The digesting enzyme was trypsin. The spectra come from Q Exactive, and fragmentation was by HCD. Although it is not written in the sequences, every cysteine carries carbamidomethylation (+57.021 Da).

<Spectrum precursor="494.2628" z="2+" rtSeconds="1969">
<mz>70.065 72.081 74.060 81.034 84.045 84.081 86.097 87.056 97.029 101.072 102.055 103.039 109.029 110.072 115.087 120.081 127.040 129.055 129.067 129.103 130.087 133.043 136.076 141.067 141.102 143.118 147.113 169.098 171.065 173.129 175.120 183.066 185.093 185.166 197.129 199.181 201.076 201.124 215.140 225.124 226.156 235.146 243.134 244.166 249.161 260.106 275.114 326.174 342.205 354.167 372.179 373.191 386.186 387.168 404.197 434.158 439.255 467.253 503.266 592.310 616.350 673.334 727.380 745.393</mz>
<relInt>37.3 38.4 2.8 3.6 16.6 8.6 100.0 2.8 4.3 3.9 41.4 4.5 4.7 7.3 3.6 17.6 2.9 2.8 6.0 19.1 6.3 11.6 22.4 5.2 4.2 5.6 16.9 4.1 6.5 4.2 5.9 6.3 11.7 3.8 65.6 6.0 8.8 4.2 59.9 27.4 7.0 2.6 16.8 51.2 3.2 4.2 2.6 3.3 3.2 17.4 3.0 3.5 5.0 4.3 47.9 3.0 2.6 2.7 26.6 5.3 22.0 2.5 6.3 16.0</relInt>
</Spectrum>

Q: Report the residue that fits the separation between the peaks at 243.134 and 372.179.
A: Subtraction gives 129.045, which matches the residue mass of glutamate (E) (129.043).

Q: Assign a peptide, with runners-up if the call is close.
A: ELELVCPK
Certainty: high

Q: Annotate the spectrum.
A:
- 147.113: y1
- 244.166: y2
- 404.197: y3
- 503.266: y4
- 616.350: y5
- 745.393: y6
- 243.134: b2
- 372.179: b3
- 129.103: y1-H2O
- 130.087: y1-NH3
- 226.156: y2-H2O
- 386.186: y3-H2O
- 387.168: y3-NH3
- 727.380: y6-H2O
- 225.124: b2-H2O
- 354.167: b3-H2O
- 467.253: b4-H2O
- 102.055: a1
- 215.140: a2
- 260.106: int(VC)
- 342.205: int(ELV)
- 373.191: int(LVC)
- 70.065: Imm-P
- 72.081: Imm-V
- 84.045: Imm-E-H2O
- 84.081: Imm-K-NH3
- 86.097: Imm-L/I
- 133.043: Imm-C(cam)

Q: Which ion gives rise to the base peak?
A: Ion Imm-L/I is the peak at m/z 86.097: the immonium ion of leucine or isoleucine.

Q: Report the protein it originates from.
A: Peroxidase 8 (PER8, Q9LNL0, Arabidopsis thaliana), residues 105 to 112; it is shared, with other genes numbering 7.